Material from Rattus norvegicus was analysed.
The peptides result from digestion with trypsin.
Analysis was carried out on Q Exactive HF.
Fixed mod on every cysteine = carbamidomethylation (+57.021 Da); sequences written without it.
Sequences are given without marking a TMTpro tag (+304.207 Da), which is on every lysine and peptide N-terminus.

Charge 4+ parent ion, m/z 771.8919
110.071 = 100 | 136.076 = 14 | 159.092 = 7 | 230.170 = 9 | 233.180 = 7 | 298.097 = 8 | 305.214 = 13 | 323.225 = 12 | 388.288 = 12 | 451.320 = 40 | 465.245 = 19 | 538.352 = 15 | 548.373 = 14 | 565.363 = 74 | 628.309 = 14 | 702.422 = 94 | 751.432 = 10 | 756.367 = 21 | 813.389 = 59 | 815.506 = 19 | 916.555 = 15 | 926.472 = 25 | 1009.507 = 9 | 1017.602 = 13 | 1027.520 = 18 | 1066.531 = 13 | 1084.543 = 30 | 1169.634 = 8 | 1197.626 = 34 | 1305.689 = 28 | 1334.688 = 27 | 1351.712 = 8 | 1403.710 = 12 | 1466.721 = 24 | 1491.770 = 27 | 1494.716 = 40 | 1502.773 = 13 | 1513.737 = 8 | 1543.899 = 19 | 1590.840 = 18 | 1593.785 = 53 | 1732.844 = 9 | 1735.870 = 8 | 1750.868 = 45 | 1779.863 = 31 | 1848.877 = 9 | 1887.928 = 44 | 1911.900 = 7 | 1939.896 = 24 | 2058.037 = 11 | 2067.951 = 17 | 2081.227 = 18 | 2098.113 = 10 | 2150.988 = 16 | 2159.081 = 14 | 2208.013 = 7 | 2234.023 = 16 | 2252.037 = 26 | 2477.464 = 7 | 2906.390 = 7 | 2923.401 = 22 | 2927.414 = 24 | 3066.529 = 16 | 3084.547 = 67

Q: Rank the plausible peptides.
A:
* CYQGLTGLHCVWCQTTLHNK (high, 99%)

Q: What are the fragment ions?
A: 451.320 (y1), 565.363 (y2), 702.422 (y3), 815.506 (y4), 916.555 (y5), 1017.602 (y6), 1305.689 (y8), 1491.770 (y9), 1590.840 (y10), 1750.868 (y11), 1887.928 (y12), 2058.037 (y14), 2159.081 (y15), 465.245 (b1), 628.309 (b2), 756.367 (b3), 813.389 (b4), 926.472 (b5), 1027.520 (b6), 1084.543 (b7), 1197.626 (b8), 1334.688 (b9), 1494.716 (b10), 1593.785 (b11), 1779.863 (b12), 1939.896 (b13), 2067.951 (b14), 1732.844 (y11-18), 1009.507 (b6-18), 1066.531 (b7-18), 2150.988 (b15-18), 2252.037 (b16-18), 1169.634 (a8), 1466.721 (a10), 1911.900 (a13), 3084.547 (prec), 298.097 (int. HC), 110.071 (immonium H), 136.076 (immonium Y), 159.092 (immonium W), 305.214 (tag ion)

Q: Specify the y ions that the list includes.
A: y1, y2, y3, y4, y5, y6, y8, y9, y10, y11, y12, y14 and y15.

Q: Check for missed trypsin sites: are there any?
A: No missed sites.

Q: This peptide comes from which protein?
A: Diacylglycerol kinase beta (Dgkb, P49621), residues 328 to 347; it is shared, with other genes numbering 1.

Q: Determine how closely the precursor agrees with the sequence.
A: The m/z should be 771.8920 in theory, so the error is -0.1 ppm.